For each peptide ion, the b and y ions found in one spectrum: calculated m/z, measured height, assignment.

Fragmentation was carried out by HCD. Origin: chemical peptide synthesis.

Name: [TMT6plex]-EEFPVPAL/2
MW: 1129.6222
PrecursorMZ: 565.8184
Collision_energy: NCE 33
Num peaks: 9
132.102 2 y1
203.139 7 y2
300.192 95 y3
359.213 4 b1
488.255 12 b2
635.324 52 b3
732.377 30 b4
831.445 100 b5
999.535 2 b7

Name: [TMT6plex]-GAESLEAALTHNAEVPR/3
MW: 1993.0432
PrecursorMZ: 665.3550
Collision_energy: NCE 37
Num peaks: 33
175.119 23 y1
272.172 52 y2
287.192 4 b1
358.229 10 b2
371.240 43 y3
411.714 61 y7^2
462.238 20 y8^2
487.271 34 b3
500.283 17 y4
518.780 7 y9^2
554.299 5 y10^2
571.320 50 y5
574.303 89 b4
589.817 4 y11^2
654.339 2 y12^2
655.351 4 b11^2
685.363 100 y6
687.387 80 b5
712.373 10 b12^2
747.891 6 b13^2
812.412 7 b14^2
816.430 85 b6
822.422 64 y7
861.947 1 b15^2
887.467 59 b7
923.469 59 y8
958.504 62 b8
1036.553 21 y9
1071.588 14 b9
1107.591 12 y10
1172.636 9 b10
1178.628 9 y11
1307.670 4 y12

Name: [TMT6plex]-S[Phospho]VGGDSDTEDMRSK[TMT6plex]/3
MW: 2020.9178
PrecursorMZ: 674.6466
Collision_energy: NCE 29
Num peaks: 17
375.728 100 y4^2
376.276 8 y1
397.169 8 b1
433.242 9 y5^2
463.308 7 y2
548.287 52 y7^2
553.258 3 b3
610.280 2 b4
619.409 3 y3
649.316 27 y9^2
706.830 2 y10^2
725.307 7 b5
735.341 5 y11^2
763.851 11 y12^2
813.386 11 y13^2
927.366 8 b7
1272.483 7 b10

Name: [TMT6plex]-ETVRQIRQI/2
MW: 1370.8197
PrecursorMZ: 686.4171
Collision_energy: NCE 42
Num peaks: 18
260.160 6 y2
358.219 17 b4^2
359.213 49 b1
416.262 19 y3
422.248 14 b5^2
456.791 8 y7^2
460.260 32 b2
478.790 8 b6^2
507.314 25 y8^2
529.346 11 y4
556.841 100 b7^2
559.329 29 b3
620.870 35 b8^2
657.404 25 y5
715.430 24 b4
843.489 6 b5
956.573 11 b6
1013.621 7 y8

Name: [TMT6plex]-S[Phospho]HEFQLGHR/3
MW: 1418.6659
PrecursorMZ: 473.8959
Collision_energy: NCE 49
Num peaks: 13
156.593 5 y2^2
175.119 100 y1
185.103 3 y3^2
267.617 19 b2^2
312.178 12 y2
332.139 6 b3^2
369.199 40 y3
397.169 14 b1
482.283 26 y4
534.227 2 b2
610.342 8 y5
663.270 4 b3
757.410 5 y6

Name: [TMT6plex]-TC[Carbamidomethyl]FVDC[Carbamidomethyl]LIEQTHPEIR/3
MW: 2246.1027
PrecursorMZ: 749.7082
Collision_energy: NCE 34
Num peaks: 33
175.119 16 y1
288.203 42 y2
326.182 13 y5^2
331.218 4 b1
376.706 4 y6^2
417.246 4 y3
440.735 3 y7^2
491.249 17 b2
505.257 9 y8^2
514.298 100 y4
561.799 8 y9^2
618.341 2 y10^2
638.317 38 b3
651.357 38 y5
698.356 3 y11^2
737.385 33 b4
752.405 35 y6
852.412 44 b5
867.413 4 b12^2
880.464 32 y7
980.461 6 b14^2
1009.506 59 y8
1012.443 47 b6
1037.003 2 b15^2
1122.590 24 y9
1125.527 43 b7
1235.674 4 y10
1238.611 11 b8
1367.654 8 b9
1395.705 2 y11
1495.712 2 b10
1510.732 2 y12
1596.760 2 b11

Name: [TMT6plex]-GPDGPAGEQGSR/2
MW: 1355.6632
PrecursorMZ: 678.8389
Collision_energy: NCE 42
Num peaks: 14
175.119 18 y1
262.151 3 y2
287.192 17 b1
319.172 7 y3
447.231 18 y4
499.271 70 b3
556.293 19 b4
633.295 4 y6
724.383 9 b6
781.404 10 b7
858.406 100 y9
910.447 13 b8
1070.486 5 y11
1182.559 6 b11

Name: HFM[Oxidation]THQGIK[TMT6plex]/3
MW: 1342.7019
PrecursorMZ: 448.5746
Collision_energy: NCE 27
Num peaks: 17
245.184 7 y2^2
285.135 16 b2
335.642 23 b5^2
337.724 10 y4^2
376.276 60 y1
399.671 50 b6^2
406.253 11 y5^2
428.182 28 b7^2
456.777 7 y6^2
484.724 5 b8^2
489.360 20 y2
530.295 19 y7^2
533.218 5 b4
546.381 100 y3
603.829 42 y8^2
670.277 25 b5
674.440 21 y4

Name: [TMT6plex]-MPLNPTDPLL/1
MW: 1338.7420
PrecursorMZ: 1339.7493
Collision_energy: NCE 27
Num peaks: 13
342.239 2 y3
361.211 12 b1
458.263 1 b2
571.348 9 b3
655.366 8 y6
685.390 35 b4
769.409 2 y7
782.443 2 b5
883.491 7 b6
979.546 21 y9
998.518 100 b7
1095.571 1 b8
1208.655 7 b9